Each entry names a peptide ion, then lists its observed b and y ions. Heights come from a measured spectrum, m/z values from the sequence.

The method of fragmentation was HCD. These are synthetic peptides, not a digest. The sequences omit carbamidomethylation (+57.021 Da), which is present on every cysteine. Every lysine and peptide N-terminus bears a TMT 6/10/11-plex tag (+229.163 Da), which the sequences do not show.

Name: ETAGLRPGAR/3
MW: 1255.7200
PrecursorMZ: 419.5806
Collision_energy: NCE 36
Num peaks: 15
175.119 58 y1
200.619 9 y4^2
303.178 14 y3
359.213 16 b1
399.241 9 y8^2
400.230 100 y4
429.256 12 b6^2
449.764 21 y9^2
460.260 32 b2
477.782 2 b7^2
506.293 11 b8^2
531.298 26 b3
541.811 10 b9^2
588.319 84 b4
701.403 16 b5

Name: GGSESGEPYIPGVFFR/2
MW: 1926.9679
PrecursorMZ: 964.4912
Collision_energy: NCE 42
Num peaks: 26
175.119 49 y1
287.192 17 b1
322.187 9 y2
344.213 15 b2
431.245 17 b3
469.256 10 y3
560.288 35 b4
568.324 5 y4
625.346 6 y5
647.320 25 b5
704.341 36 b6
722.398 57 y6
833.384 100 b7
835.482 9 y7
930.437 21 b8
998.546 3 y8
1093.500 31 b9
1095.599 53 y9
1206.584 8 b10
1224.641 2 y10
1281.663 6 y11
1360.658 1 b12
1368.695 9 y12
1497.737 2 y13
1641.791 2 y15
1753.864 2 b15

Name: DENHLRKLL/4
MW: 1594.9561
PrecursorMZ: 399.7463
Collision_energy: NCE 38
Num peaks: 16
132.102 13 y1
245.186 3 y2
336.901 22 y6^3
345.197 96 b1
363.174 8 b4^2
379.776 68 y4^2
436.318 100 y5^2
451.266 8 b7^3
474.240 66 b2
497.767 6 b6^2
504.848 35 y6^2
561.869 8 y7^2
588.283 54 b3
602.444 15 y3
626.390 4 y8^2
725.342 4 b4

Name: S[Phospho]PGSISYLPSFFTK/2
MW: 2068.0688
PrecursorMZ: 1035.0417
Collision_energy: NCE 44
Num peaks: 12
376.276 100 y1
397.169 87 b1
477.323 75 y2
494.221 2 b2
551.243 12 b3
624.392 46 y3
771.460 25 y4
858.492 14 y5
955.545 82 y6
1068.629 11 y7
1231.692 3 y8
1318.724 3 y9

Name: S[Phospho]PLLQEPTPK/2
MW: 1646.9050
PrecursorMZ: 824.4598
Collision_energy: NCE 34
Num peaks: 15
376.276 10 y1
397.169 57 b1
473.328 100 y2
574.376 5 y3
607.305 12 b3
626.379 2 y9^2
671.429 75 y4
720.389 9 b4
800.472 13 y5
848.448 6 b5
928.530 13 y6
977.491 8 b6
1041.614 10 y7
1154.698 2 y8
1251.751 21 y9

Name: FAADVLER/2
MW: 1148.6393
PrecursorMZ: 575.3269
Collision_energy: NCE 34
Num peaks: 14
175.119 61 y1
304.162 3 y2
377.239 17 b1
417.246 4 y3
448.276 9 b2
516.314 80 y4
519.313 7 b3
631.341 4 y5
634.340 100 b4
702.378 6 y6
733.408 40 b5
773.415 17 y7
846.492 23 b6
975.535 21 b7

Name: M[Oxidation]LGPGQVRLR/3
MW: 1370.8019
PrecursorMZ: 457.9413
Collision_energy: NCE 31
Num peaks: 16
175.119 47 y1
272.190 6 y4^2
288.203 11 y2
364.730 1 y6^2
377.206 19 b1
413.256 100 y7^2
441.767 27 y8^2
490.290 10 b2
498.309 27 y9^2
542.810 11 b8^2
547.311 26 b3
599.352 5 b9^2
671.431 1 y5
728.453 2 y6
829.444 3 b6
995.611 1 y9

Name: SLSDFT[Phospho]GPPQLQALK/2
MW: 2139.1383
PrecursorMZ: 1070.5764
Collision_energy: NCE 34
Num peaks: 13
317.202 21 b1
376.276 100 y1
430.286 20 b2
489.360 31 y2
517.318 8 b3
560.397 31 y3
632.345 85 b4
688.456 23 y4
779.414 15 b5
801.540 17 y5
1026.651 19 y7
1123.704 32 y8
1180.725 51 y9

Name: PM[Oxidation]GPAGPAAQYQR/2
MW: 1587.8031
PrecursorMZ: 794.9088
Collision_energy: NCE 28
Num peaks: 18
175.119 100 y1
303.178 18 y2
466.241 17 y3
474.258 41 b2
531.280 43 b3
594.299 14 y4
665.337 12 y5
699.370 41 b5
756.391 51 b6
833.426 30 y7
890.448 42 y8
924.481 19 b8
961.485 9 y9
995.518 22 b9
1058.538 49 y10
1115.559 38 y11
1123.577 22 b10
1414.699 14 b12

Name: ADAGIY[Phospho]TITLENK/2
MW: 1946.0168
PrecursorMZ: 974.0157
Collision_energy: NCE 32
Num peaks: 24
301.207 23 b1
376.276 26 y1
416.234 100 b2
487.271 31 b3
490.319 38 y2
544.293 25 b4
619.361 26 y3
657.377 24 b5
732.445 18 y4
833.493 31 y5
900.407 10 b6
946.577 10 y6
1001.454 8 b7
1047.625 11 y7
1114.538 9 b8
1215.586 2 b9
1290.654 12 y8
1328.670 2 b10
1403.739 5 y9
1457.713 6 b11
1460.760 12 y10
1531.797 17 y11
1571.756 4 b12
1646.824 4 y12

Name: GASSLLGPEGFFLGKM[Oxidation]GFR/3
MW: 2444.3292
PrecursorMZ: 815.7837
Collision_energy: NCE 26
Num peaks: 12
175.119 2 y1
358.229 1 b2
645.377 3 b5
702.887 5 y10^2
758.461 5 b6
815.482 100 b7
844.445 3 y13^2
900.987 2 y14^2
940.524 1 y6
1041.578 3 b9
1044.561 1 y17^2
1136.116 2 b18^2

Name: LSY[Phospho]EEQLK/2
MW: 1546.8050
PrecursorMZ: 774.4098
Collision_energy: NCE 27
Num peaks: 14
343.254 92 b1
376.276 100 y1
430.286 16 b2
489.360 33 y2
617.418 30 y3
673.316 9 b3
746.461 19 y4
802.359 19 b4
875.504 9 y5
931.401 20 b5
1059.460 18 b6
1118.533 6 y6
1172.544 26 b7
1205.565 33 y7

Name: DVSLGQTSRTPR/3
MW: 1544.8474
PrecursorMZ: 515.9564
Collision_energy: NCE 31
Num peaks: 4
531.298 100 b3
601.336 100 y11^2
644.382 50 b4
701.403 50 b5

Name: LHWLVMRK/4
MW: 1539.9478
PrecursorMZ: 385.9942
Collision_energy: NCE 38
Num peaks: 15
240.660 10 b2^2
266.692 2 y2^2
332.212 10 y3^2
333.700 12 b3^2
343.254 100 b1
376.276 16 y1
381.747 31 y4^2
389.234 1 b7^3
390.242 3 b4^2
400.241 3 y7^3
438.289 62 y5^2
480.313 44 b2
531.328 24 y6^2
599.858 1 y7^2
666.393 2 b3